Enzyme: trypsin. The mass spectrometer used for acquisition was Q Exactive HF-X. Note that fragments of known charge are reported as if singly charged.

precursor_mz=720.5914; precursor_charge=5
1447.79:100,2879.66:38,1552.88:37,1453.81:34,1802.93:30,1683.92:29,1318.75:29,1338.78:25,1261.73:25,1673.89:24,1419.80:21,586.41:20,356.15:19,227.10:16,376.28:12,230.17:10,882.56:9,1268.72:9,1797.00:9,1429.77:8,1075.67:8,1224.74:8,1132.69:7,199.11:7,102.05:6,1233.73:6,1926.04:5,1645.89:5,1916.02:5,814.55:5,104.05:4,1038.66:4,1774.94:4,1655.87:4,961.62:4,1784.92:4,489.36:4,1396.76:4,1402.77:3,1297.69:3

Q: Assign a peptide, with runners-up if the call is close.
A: [+229.1629]-K[+229.1629]LNFNGEGEPEELMVDNWRPAQPLK[+229.1629]
Conf.: near certain, 99%

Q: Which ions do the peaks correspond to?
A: 102.05 (Imm-E), 104.05 (Imm-M), 199.11 (int(EP-CO)), 227.10 (int(EP)), 230.17 (cleaved tag), 356.15 (int(EPE)), 376.28 (y1), 489.36 (y2), 586.41 (y3), 814.55 (b3), 882.56 (y6), 961.62 (b4), 1038.66 (y7), 1075.67 (b5), 1132.69 (b6), 1224.74 (y8), 1233.73 (a7), 1261.73 (b7), 1318.75 (b8), 1338.78 (y9), 1419.80 (a9), 1429.77 (b9-H2O), 1447.79 (b9), 1453.81 (y10), 1552.88 (y11), 1645.89 (a11), 1655.87 (b11-H2O), 1673.89 (b11), 1683.92 (y12), 1774.94 (a12), 1784.92 (b12-H2O), 1797.00 (y13), 1802.93 (b12), 1916.02 (b13), 1926.04 (y14)

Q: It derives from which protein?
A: Carbonic anhydrase 2 (CA2, P00918), residues 227 to 251.